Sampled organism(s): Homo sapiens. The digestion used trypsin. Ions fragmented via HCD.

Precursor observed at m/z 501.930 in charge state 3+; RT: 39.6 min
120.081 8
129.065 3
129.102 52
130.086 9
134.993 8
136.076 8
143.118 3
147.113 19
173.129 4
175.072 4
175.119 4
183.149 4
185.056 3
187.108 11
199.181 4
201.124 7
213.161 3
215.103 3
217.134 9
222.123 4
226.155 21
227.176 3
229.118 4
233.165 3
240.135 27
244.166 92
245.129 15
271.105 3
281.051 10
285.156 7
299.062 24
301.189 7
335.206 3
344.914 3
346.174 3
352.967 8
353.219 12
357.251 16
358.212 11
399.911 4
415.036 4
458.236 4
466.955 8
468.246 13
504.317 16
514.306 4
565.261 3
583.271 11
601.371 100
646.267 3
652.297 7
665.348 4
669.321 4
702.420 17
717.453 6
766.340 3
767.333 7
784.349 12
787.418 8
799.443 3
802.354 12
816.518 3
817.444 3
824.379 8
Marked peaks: y1 (147.113); y2 (244.166); y3 (357.251); y4 (504.317); y5 (601.371); y5++ (301.189); y6 (702.420); y7 (817.444); b7 (802.354); y1-H2O (129.102); y1-NH3 (130.086); y2-H2O (226.155); y7-H2O (799.443); b2-H2O (240.135); b3-H2O (353.219); b4-H2O (468.246); b5-NH3 (583.271); b6-H2O (669.321); b7-H2O (784.349); b10-H2O++ (565.261); int(ID-CO) (201.124); int(PF-CO) (217.134); int(ID) (229.118); int(PF) (245.129); int(TPF) (346.174); int(PFL) (358.212); imm(F) (120.081)
ID: EKIDNSN[Deamidated]TPFLPK
Confidence: high
Calculated mass: 1502.7617 Da
Share of listed intensity explained: 71%
Bonds covered: 7 of 12
Neutral mass: 1502.768 Da
Residues whose order the peaks leave open: E1-S6